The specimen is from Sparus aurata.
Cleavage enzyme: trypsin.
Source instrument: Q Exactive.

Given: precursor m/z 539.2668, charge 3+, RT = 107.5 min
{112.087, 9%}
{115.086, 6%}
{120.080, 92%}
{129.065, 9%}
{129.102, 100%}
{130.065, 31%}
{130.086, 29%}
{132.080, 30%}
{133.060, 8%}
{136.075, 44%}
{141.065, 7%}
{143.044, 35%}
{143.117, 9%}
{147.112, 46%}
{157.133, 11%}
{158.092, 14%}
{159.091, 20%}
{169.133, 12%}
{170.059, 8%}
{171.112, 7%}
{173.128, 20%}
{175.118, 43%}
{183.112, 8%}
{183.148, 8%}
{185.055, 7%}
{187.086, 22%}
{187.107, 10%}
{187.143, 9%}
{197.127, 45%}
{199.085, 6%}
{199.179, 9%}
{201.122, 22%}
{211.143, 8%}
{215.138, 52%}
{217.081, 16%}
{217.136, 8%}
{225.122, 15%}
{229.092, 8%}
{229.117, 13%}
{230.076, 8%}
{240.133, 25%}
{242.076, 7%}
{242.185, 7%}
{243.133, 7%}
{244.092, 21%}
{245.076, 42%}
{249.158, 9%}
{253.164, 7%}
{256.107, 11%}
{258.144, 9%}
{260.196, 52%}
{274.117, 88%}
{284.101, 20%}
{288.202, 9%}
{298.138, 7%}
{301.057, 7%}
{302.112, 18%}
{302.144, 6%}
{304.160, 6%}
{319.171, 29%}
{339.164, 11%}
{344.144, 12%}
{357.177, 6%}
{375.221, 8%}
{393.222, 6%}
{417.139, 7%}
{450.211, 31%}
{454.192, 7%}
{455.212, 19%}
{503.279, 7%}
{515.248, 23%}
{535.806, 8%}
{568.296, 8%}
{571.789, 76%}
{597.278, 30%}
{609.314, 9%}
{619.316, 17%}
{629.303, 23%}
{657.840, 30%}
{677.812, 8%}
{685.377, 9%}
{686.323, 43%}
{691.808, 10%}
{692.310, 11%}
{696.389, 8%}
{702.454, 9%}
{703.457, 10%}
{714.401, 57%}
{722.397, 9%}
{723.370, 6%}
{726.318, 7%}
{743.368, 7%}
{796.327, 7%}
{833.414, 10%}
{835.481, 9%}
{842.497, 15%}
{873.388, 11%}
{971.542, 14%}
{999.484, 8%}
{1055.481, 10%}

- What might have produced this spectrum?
  DWDEVEKPLEDLK
Assignment confidence: 0.99

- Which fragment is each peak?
  y(1)-H2O = 129.102 | y(1)-NH3 = 130.086 | y(1) = 147.112 | immonium W = 159.091 | y(2)-H2O = 242.185 | y(2) = 260.196 | a(2) = 274.117 | b(2)-H2O = 284.101 | b(2) = 302.112 | int(DEV) = 344.144 | y(3) = 375.221 | b(3) = 417.139 | int(PLED) = 455.212 | y(9)(2+) = 535.806 | int(PLEDL) = 568.296 | y(11)(2+) = 657.840 | y(6)-H2O = 696.389 | y(6) = 714.401 | y(7) = 842.497 | y(8) = 971.542